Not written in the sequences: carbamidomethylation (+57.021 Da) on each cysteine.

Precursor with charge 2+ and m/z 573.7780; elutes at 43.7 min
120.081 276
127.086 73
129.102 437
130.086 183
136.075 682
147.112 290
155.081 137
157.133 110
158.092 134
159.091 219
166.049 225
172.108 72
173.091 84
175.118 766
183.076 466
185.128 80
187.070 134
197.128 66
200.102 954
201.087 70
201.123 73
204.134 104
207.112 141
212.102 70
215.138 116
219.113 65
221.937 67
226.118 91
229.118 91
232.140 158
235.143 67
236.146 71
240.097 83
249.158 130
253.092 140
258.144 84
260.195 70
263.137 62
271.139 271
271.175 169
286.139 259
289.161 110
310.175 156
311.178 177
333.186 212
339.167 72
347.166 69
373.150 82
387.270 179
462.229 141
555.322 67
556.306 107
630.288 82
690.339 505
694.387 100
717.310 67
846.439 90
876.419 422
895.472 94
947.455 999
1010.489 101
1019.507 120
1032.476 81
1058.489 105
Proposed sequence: AQAWDLEASR
Probability: 99%
Next best: -
Modified residues: none
Theoretical neutral mass: 1145.5465 Da
Mass error: -4.4 ppm
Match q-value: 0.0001
From protein: Nik-related protein kinase (Nrk, Q9R0G8)
Position in protein: 613-622
Species: Mus musculus
Measured neutral mass: 1145.541 Da
Residues whose order the peaks leave open: A1-Q2, D5-L6, A8-S9
Peak identities: 947.455 y8, 200.102 b2, 175.118 y1, 690.339 y6, 183.076 b2-NH3, 876.419 y7, 271.139 b3, 159.091 Imm-W, 333.186 y3, 462.229 y4, 158.092 y1-NH3, 1058.489 y9-NH3, 229.118 int DL, 173.091 int EA-CO, 373.150 int AWD, 201.123 int DL-CO, 172.108 a2, 201.087 int EA

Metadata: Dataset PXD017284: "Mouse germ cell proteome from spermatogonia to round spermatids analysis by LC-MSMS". The sample was prepared from Mus musculus. Conditions of this sample: material: male germ cells; fraction: fraction 1. Proteins were proteolysed with trypsin. The instrument was Q Exactive HF, and the fragmentation method was HCD.